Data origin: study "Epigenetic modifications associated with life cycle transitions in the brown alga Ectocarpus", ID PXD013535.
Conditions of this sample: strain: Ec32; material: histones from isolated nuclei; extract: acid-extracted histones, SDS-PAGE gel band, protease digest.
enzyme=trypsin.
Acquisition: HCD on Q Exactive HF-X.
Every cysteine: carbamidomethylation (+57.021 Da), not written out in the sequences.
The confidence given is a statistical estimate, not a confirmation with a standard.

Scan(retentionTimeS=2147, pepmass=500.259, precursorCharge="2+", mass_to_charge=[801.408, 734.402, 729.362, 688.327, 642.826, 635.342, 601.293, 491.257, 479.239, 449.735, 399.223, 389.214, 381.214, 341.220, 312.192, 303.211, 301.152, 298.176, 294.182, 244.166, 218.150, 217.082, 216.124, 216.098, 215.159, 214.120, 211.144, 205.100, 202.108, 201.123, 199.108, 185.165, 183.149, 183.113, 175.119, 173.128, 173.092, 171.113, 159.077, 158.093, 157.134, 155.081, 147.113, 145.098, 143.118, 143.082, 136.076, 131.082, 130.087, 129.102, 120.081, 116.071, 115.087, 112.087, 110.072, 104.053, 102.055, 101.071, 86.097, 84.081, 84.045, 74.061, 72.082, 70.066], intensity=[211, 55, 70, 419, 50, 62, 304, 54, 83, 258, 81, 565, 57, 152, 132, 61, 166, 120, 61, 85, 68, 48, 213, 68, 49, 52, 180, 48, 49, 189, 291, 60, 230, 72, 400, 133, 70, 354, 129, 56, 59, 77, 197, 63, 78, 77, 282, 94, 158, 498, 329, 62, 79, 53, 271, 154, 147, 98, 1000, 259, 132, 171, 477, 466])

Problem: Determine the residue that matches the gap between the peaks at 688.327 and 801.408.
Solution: A difference of 113.081 is observed; it matches leucine or isoleucine (L/I), residue mass 113.084.

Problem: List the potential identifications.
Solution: TPLSPDVRD
Estimated confidence: 0.98
Competing matches: none

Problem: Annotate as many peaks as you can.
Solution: Imm-L/I 86.097; y3 389.214; Imm-V 72.082; Imm-P 70.066; y6 688.327; a2 171.113; y5 601.293; b2 199.108; y8^2 449.735; internal-PL-CO 183.149; y7 801.408; internal-LS 201.123; internal-PL 211.144; a1 74.061; y5^2 301.152; internal-LS-CO 173.128; b3 312.192; internal-PLS 298.176; b4 399.223; internal-LS-H2O 183.113; b3-H2O 294.182; b4-H2O 381.214; p-H2O^2 491.257; Imm-R-NH3 112.087

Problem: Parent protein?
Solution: Similar to Chalcone Isomerase (CHI, D7G2G9), residues 27 to 35.